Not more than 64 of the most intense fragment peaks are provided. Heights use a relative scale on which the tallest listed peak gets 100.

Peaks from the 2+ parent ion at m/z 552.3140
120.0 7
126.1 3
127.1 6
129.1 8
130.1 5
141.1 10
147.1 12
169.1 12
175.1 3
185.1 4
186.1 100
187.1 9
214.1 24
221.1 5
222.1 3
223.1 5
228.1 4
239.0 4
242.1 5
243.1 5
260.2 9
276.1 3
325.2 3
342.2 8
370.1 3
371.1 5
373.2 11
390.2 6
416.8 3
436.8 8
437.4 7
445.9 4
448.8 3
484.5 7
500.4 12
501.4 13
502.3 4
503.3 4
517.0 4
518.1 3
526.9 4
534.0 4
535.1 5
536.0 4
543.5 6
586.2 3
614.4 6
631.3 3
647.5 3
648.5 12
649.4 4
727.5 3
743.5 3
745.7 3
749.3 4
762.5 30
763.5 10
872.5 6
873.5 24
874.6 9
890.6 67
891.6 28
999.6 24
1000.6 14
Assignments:
m/z 147.1: y1 +K
m/z 260.2: y2 +L
m/z 373.2: y3 +L
m/z 501.4: y4 +Q
m/z 648.5: y5 +F
m/z 762.5: y6 +N
m/z 890.6: y7 +Q
m/z 445.9: y7++
m/z 214.1: b2 +NV
m/z 342.2: b3 +Q
m/z 129.1: y1-H2O
m/z 872.5: y7-H2O
m/z 873.5: y7-NH3
m/z 325.2: b3-NH3
m/z 586.2: b5-NH3
m/z 186.1: a2
m/z 543.5: parent-H2O++
m/z 120.0: F immonium
m/z 502.3: y4 isotope
m/z 649.4: y5 isotope
m/z 763.5: y6 isotope
m/z 874.6: y7-NH3 isotope
m/z 891.6: y7 isotope
Candidate: NVQNFQLLK, 99%
Mods: none | Formula: C50H82N14O14 | Matched intensity: 64% | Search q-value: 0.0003 | Precursor neutral mass: 1102.613 Da

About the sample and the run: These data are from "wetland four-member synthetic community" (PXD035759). Digestion of the proteins employed trypsin. MS instrument: LTQ Orbitrap Elite | fragmentation: HCD. MS2 resolution: low (0.5 m/z tolerance).